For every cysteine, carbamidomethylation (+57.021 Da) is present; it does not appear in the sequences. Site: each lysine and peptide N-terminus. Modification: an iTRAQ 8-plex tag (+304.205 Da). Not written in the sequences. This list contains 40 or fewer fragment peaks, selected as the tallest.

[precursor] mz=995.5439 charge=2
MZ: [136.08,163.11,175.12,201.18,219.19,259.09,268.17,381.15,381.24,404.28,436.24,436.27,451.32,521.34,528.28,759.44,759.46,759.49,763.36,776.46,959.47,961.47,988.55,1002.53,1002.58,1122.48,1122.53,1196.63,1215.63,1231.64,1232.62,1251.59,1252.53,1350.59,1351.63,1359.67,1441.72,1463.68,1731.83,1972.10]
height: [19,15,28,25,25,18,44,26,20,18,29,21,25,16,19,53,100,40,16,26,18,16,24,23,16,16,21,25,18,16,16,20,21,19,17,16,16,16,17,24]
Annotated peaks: y1+ at 175.12 | a2+ at 521.34 | b4-NH3+ at 759.44 | y7+ at 759.46 | b4+ at 776.46 | b6+ at 988.55 | y10+ at 1002.53 | b9+ at 1231.64 | y14+ at 1441.72
Top hit: MLINPN(deam)AGDPFALGVR (confidence 55%)
Observed mass: 1989.073 Da

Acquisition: Taxonomy: Arachis hypogaea. Recorded for this sample: run type: fraction series; material: shell; extract: high-pH reversed-phase peptide fraction; itraq channels: mixed treatment conditions. Cleaved with trypsin. Instrument | TripleTOF 5600.